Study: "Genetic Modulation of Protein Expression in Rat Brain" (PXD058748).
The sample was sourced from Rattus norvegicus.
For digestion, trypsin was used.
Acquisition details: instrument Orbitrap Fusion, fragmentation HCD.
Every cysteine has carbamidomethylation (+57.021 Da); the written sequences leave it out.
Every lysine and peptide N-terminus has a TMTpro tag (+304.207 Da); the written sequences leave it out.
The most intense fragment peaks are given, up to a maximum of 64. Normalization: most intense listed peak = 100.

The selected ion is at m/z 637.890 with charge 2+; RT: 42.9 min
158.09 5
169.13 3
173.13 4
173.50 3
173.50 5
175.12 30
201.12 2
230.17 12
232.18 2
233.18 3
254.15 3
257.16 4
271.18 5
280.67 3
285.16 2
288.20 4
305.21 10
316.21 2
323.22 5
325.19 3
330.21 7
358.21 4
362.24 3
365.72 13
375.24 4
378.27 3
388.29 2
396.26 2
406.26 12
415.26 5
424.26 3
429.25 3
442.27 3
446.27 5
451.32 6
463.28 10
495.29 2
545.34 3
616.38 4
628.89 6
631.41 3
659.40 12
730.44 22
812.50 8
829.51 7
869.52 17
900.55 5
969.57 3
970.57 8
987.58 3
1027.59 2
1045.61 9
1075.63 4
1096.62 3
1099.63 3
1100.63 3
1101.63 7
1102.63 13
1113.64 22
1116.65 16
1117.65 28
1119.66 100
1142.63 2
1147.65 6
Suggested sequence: TGPVAVASLR
Reliability: very strong, 99%
Modifications: only the fixed ones; Molecular formula: C50[13C]7H100N14[15N]2O16; Intensity explained: 38%; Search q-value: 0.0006; Stretches of unproven order: P3-V4
Identified fragments:
158.09 5 y1-NH3
169.13 3 unknown
173.13 4 unknown
173.50 3 unknown
173.50 5 unknown
175.12 30 y1
201.12 2 unknown
230.17 12 unknown
232.18 2 unknown
233.18 3 unknown
254.15 3 int. GPV
257.16 4 unknown
271.18 5 y2-NH3
280.67 3 unknown
285.16 2 unknown
288.20 4 y2
305.21 10 intact tag
316.21 2 unknown
323.22 5 unknown
325.19 3 int. GPVA
330.21 7 unknown
358.21 4 y3-NH3
362.24 3 unknown
365.72 13 unknown
375.24 4 y3
378.27 3 a1
388.29 2 unknown
396.26 2 unknown
406.26 12 b1
415.26 5 unknown
424.26 3 unknown
429.25 3 y4-NH3
442.27 3 unknown
446.27 5 y4
451.32 6 unknown
463.28 10 b2
495.29 2 unknown
545.34 3 y5
616.38 4 y6
628.89 6 precursor-H2O++
631.41 3 a4
659.40 12 b4
730.44 22 b5
812.50 8 y8
829.51 7 b6
869.52 17 y9
900.55 5 b7
969.57 3 b8-H2O
970.57 8 unknown
987.58 3 b8
1027.59 2 unknown
1045.61 9 unknown
1075.63 4 unknown
1096.62 3 unknown
1099.63 3 unknown
1100.63 3 unknown
1101.63 7 unknown
1102.63 13 unknown
1113.64 22 unknown
1116.65 16 unknown
1117.65 28 unknown
1119.66 100 unknown
1142.63 2 unknown
1147.65 6 unknown